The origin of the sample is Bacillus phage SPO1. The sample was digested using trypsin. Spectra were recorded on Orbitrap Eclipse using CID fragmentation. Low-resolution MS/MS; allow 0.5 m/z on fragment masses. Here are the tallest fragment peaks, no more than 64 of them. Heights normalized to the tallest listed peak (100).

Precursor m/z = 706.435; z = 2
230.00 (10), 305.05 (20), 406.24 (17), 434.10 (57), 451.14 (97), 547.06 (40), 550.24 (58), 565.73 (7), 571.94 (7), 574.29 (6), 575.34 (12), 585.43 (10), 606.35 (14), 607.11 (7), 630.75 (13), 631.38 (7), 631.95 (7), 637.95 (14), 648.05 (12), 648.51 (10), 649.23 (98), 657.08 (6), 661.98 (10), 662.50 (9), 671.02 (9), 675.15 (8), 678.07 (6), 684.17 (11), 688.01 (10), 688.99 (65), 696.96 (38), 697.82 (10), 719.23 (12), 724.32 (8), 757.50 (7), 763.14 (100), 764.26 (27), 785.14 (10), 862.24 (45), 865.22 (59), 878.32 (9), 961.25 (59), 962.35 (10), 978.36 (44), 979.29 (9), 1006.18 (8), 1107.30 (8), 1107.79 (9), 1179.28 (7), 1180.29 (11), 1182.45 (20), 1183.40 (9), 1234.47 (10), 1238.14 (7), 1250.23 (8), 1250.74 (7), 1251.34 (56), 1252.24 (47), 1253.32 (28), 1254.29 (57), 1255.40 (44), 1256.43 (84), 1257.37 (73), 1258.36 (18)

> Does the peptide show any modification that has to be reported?
Yes. Present: a TMTpro tag on the N-terminus and a TMTpro tag on K7.

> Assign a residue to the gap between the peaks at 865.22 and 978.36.
A difference of 113.14 is observed; it matches leucine or isoleucine (L/I), residue mass 113.08.

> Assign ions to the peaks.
[(451.14, "y1 +K[TMTpro]"), (550.24, "y2 +V"), (649.23, "y3 +V"), (865.22, "y5 +TD"), (978.36, "y6 +I"), (434.10, "b1 +[TMTpro]-E"), (547.06, "b2 +I"), (648.05, "b3 +T"), (763.14, "b4 +D"), (862.24, "b5 +V"), (961.25, "b6 +V"), (406.24, "a1"), (696.96, "precursor-H2O^2"), (962.35, "b6 M+1"), (979.29, "y6 M+1")]

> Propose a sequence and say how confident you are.
[TMTpro]-EITDVVK[TMTpro]
Certainty: 99%

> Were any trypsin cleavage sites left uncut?
Missed sites: 0.

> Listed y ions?
y1, y2, y3, y5 and y6.

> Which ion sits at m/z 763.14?
Ion b4 is the peak at m/z 763.14: the first 4 residues (EITD), charge 1+.

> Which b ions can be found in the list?
b1, b2, b3, b4, b5 and b6.